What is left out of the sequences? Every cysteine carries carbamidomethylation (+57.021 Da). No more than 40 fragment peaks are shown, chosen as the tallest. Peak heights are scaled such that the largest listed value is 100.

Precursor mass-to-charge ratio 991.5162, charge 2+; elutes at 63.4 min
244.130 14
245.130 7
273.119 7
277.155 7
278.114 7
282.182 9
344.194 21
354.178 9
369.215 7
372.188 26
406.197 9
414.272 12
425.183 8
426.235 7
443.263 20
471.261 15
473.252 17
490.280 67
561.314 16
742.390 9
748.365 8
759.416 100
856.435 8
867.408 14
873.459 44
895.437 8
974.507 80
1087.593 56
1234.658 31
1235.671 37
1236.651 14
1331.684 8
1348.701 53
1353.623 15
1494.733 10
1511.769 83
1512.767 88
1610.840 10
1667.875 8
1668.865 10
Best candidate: AGVSGVYNFLTNPTAPFAR (very strong)
Elemental formula: C91H136N24O26; Monoisotopic mass: 1981.0058 Da; Matched intensity: 90%; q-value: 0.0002; Organism: Galleria mellonella
Peak identities: internal GVS = 244.130, internal PF = 245.130, internal YN = 278.114, a(5) = 344.194, b(5)-H2O = 354.178, b(5) = 372.188, internal YNF = 425.183, internal LTNP = 426.235, a(6) = 443.263, b(6) = 471.261, y(4)-NH3 = 473.252, y(4) = 490.280, y(5) = 561.314, y(7)-NH3 = 742.390, b(8) = 748.365, y(7) = 759.416, y(8)-NH3 = 856.435, y(8) = 873.459, b(9) = 895.437, y(9) = 974.507, y(10) = 1087.593, y(11) = 1234.658, y(11) 13C = 1235.671, y(12)-NH3 = 1331.684, y(12) = 1348.701, y(13)-NH3 = 1494.733, y(13) = 1511.769, y(13) 13C = 1512.767, y(14) = 1610.840, y(15) = 1667.875, y(15) 13C = 1668.865

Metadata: Sample: Galleria mellonella. Recorded for this sample: material: saliva; time: larva; medium: beeswax. Digestion: trypsin. Measurements were performed with Q Exactive HF as the instrument.